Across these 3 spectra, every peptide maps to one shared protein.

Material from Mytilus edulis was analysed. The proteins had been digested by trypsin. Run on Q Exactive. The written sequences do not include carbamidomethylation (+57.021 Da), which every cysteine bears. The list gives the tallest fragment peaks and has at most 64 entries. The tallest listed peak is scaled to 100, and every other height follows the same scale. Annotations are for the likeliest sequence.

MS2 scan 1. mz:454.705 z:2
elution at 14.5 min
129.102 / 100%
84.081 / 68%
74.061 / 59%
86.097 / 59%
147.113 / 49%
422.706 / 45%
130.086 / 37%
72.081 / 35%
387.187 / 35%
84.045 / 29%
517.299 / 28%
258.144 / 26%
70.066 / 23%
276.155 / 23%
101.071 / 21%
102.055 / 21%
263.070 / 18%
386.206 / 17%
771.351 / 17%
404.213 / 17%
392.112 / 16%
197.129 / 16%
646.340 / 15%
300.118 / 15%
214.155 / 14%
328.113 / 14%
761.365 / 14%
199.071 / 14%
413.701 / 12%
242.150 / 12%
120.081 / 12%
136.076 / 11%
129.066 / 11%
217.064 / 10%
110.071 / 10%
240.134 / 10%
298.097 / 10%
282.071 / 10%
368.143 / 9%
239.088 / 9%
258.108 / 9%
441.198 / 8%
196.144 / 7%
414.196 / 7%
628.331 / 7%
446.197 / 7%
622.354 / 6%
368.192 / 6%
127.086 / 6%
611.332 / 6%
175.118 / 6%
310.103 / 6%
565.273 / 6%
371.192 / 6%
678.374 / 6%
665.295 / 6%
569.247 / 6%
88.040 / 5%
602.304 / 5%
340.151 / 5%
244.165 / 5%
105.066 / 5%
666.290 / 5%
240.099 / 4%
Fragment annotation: y1 +K = 147.113 | y2 +E = 276.155 | y3 +Q = 404.213 | y4 +I = 517.299 | y5 +E = 646.340 | y6 +D = 761.365 | b2 +M[Oxidation]D = 263.070 | b3 +E = 392.112 | y1-18 = 129.102 | y1-17 = 130.086 | y2-18 = 258.144 | y3-18 = 386.206 | y3-17 = 387.187 | y5-18 = 628.331 | b2-64 = 199.071 | b3-64 = 328.113 | b4-64 = 441.198 | p-64^2 = 422.706 | internal EIQ = 371.192 | imm E-18 = 84.045 | imm K-17 = 84.081 | imm L/I = 86.097 | imm D = 88.040 | imm Q = 101.071 | imm E = 102.055
Proposed peptides:
#1 M[Oxidation]DEIQEK - 0.99

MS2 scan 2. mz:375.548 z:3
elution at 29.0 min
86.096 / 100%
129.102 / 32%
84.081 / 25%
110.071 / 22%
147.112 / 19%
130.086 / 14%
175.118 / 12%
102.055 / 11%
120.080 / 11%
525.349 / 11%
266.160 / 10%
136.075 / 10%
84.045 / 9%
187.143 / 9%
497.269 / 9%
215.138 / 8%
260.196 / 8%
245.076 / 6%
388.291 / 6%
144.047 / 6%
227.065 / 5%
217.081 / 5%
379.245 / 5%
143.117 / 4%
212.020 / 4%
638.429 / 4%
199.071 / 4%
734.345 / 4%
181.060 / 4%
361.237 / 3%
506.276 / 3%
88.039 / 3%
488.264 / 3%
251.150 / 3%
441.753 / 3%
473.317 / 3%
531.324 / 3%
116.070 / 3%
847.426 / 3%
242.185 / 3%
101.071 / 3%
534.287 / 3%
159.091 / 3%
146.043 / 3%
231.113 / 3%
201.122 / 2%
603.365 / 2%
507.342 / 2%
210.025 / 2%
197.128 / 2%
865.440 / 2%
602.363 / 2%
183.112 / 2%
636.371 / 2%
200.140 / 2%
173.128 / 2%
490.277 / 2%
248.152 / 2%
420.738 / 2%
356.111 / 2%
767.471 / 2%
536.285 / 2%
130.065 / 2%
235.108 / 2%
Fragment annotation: y1 +K = 147.112 | y2 +L = 260.196 | y3 +K = 388.291 | y4 +H = 525.349 | y5 +I = 638.429 | y6 +E = 767.471 | y7^2 +D = 441.753 | y8^2 +E = 506.276 | b7 = 865.440 | y1-18 = 129.102 | y1-17 = 130.086 | y2-18 = 242.185 | y4-18 = 507.342 | y8-18^2 = 497.269 | b7-18 = 847.426 | a2 = 215.138 | internal ED-28 = 217.081 | internal ED-18 = 227.065 | internal ED = 245.076 | internal IH = 251.150 | internal HK = 266.160 | internal IHK = 379.245 | imm E-18 = 84.045 | imm K-17 = 84.081 | imm L/I = 86.096 | imm D = 88.039 | imm E = 102.055 | imm H = 110.071
Proposed peptides:
#1 IEDEIHKLK - 0.99

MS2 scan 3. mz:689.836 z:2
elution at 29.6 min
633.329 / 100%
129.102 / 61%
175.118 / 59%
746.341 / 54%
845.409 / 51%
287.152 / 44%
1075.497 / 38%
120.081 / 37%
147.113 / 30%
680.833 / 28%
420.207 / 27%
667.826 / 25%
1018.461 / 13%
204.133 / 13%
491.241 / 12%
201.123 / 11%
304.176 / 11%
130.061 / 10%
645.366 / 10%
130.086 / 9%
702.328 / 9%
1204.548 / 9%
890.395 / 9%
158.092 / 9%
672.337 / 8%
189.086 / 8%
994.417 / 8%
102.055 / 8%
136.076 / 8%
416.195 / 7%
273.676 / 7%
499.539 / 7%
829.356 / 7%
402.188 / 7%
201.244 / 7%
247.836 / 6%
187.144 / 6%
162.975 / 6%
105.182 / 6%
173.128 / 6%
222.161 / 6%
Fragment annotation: y1 +R = 175.118 | y6 = 633.329 | y8 +PD = 845.409 | y10 +ET = 1075.497 | b2 +FR = 304.176 | b6 = 746.341 | b7^2 +G = 402.188 | b8 +S = 890.395 | b9 +Q = 1018.461 | b11 +VS = 1204.548 | y1-17 = 158.092 | b2-17 = 287.152 | b3-17 = 416.195 | p-18^2 = 680.833 | imm E = 102.055 | imm F = 120.081
Proposed peptides:
#1 FRETPDGSQVSR - 0.99

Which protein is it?
MRPS27 (MEDL_52576, A0A8S3UC83).

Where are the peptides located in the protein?
FRETPDGSQVSR (99-110), IEDEIHKLK (322-330), MDEIQEK (412-418).

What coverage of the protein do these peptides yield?
Residue count: 28 covered of 479 total (6%).